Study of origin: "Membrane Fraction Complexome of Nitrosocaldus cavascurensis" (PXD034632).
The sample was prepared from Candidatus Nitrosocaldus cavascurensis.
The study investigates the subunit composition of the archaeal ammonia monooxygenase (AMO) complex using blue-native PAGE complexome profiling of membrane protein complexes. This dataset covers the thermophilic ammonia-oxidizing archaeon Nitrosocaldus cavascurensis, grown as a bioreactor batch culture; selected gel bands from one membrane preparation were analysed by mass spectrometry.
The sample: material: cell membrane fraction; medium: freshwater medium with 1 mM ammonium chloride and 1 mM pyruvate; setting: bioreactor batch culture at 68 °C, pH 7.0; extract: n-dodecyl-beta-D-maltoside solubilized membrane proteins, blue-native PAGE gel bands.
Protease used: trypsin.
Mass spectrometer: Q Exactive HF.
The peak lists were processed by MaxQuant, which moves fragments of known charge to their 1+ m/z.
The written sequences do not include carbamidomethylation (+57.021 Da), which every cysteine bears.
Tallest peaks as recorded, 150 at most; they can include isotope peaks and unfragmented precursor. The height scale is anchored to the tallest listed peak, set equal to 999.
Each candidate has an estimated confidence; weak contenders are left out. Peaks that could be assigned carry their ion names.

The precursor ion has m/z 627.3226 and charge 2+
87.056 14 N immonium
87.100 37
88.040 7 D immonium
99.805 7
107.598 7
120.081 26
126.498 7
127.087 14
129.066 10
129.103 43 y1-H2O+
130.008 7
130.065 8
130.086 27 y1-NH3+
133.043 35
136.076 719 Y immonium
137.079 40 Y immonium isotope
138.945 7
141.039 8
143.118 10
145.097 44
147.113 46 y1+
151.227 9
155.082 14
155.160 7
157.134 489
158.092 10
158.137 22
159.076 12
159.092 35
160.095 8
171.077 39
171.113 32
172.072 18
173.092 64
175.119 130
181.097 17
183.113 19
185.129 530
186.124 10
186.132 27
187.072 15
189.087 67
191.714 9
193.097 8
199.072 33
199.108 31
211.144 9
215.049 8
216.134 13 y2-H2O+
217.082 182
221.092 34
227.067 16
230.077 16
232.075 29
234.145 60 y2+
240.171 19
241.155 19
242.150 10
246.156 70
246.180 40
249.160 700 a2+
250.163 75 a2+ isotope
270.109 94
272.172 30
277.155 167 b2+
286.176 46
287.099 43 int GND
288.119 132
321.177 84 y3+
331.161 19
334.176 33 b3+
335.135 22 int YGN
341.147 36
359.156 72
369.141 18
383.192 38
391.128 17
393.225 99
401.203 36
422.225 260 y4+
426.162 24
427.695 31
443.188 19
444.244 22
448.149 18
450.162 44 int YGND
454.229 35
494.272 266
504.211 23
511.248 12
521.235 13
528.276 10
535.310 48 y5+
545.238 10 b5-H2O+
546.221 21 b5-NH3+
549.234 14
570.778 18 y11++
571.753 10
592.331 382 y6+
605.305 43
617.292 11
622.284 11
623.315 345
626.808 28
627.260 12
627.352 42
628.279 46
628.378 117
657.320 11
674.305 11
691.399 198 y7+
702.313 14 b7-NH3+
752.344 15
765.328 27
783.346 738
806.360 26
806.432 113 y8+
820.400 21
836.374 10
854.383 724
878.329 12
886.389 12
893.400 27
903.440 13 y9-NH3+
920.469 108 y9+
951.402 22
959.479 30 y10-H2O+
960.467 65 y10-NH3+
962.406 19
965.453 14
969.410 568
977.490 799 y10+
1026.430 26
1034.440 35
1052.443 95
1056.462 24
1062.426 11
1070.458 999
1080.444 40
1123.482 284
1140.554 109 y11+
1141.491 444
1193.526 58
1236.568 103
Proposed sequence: LYGNDVGITSSK
Estimated probability: 99%
Modifications: none
Monoisotopic mass: 1252.6299 Da
Precursor error: +0.6 ppm
Bonds covered: 11 of 11
Protein's organism: Candidatus Nitrosocaldus
Precursor neutral mass: 1252.631 Da
Residues whose order the peaks leave open: none